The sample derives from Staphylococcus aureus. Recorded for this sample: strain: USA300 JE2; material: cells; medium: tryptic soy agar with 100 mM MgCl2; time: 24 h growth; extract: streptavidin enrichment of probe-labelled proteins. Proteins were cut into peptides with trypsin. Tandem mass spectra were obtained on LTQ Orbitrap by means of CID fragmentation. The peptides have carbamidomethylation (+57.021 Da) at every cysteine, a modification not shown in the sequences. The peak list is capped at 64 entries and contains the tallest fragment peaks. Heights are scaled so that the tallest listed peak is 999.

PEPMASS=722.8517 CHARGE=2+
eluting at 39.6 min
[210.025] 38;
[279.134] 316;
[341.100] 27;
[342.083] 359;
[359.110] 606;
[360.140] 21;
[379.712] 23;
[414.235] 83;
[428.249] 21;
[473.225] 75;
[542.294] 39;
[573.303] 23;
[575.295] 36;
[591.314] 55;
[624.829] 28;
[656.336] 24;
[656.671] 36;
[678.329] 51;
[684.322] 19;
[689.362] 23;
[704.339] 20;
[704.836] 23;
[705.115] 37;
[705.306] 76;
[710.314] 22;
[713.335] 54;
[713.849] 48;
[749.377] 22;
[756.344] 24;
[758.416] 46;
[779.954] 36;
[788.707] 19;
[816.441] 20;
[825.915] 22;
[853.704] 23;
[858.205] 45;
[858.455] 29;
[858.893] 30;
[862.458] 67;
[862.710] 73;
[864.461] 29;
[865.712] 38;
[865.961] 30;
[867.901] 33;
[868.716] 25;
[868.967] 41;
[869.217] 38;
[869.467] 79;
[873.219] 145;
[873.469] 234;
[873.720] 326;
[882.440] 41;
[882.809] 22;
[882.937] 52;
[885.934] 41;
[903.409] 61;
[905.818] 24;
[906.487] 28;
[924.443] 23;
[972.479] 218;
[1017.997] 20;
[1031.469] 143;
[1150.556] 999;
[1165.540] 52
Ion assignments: y(4) = 414.235, y(5) +Q = 542.294, y(6) +F = 689.362, y(9) +PAD = 972.479, b(3) +TEE = 360.140, b(4) +L = 473.225, b(7) +PAD = 756.344, b(8) +F = 903.409, b(9) +Q = 1031.469, p-18^2 = 713.849
Proposed sequence: TEELPADFQPQVA (prob. 0.85); something unlisted (prob. 0.15)
Modifications: none | Chemical formula: C64H97N15O23 | Monoisotopic mass: 1443.6882 Da | Matched intensity: 14% | Organism: Staphylococcus aureus | Precursor neutral mass: 1443.689 Da | Termini: one end was not made by the enzyme